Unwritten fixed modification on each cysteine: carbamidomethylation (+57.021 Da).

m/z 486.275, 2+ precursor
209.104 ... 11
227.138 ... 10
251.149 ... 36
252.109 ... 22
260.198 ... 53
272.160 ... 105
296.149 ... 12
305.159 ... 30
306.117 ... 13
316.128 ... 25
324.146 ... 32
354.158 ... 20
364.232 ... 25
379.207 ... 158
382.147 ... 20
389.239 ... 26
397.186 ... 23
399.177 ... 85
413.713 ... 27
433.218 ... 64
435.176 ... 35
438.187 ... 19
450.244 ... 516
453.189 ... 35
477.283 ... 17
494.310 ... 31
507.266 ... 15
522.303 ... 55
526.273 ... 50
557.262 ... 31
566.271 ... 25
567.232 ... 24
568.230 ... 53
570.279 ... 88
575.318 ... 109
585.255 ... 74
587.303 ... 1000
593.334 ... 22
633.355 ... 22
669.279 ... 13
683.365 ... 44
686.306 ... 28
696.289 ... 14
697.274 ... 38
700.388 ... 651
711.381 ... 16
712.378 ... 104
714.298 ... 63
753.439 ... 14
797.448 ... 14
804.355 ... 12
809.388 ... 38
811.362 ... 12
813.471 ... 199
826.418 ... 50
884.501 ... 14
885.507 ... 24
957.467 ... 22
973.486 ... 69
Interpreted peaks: 379.207 -> y3 | 450.244 -> y4 | 587.303 -> y5 | 700.388 -> y6 | 813.471 -> y7 | 884.501 -> y8 | 272.160 -> b3 | 522.303 -> b5 | 593.334 -> b6 | 305.159 -> y2-17 | 433.218 -> y4-17 | 570.279 -> y5-17 | 683.365 -> y6-17 | 494.310 -> a5 | 209.104 -> internal HA | 251.149 -> internal LH | 364.232 -> internal LLH
Putative peptide: SALLHAGFR (almost certain, 99%)
Formula: C44H70N14O11
Theoretical neutral mass: 970.5348 Da
Share of listed intensity explained: 68%
Protein match: tRNA (guanine(26)-N(2))-dimethyltransferase (Trmt1, Q3TX08)
Organism: Mus musculus
Observed mass: 970.535 Da

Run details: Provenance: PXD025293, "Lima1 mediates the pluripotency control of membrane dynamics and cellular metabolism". The sample was taken from Mus musculus. Experimental condition: treatment: proximity-dependent biotinylation of Lima1 interactors; extract: anti-biotin antibody enrichment of biotinylated peptides. The protease used was trypsin. MS used: timsTOF Pro. These are deconvoluted peaks, so an ion of higher charge, the precursor included, can appear at its 1+ m/z.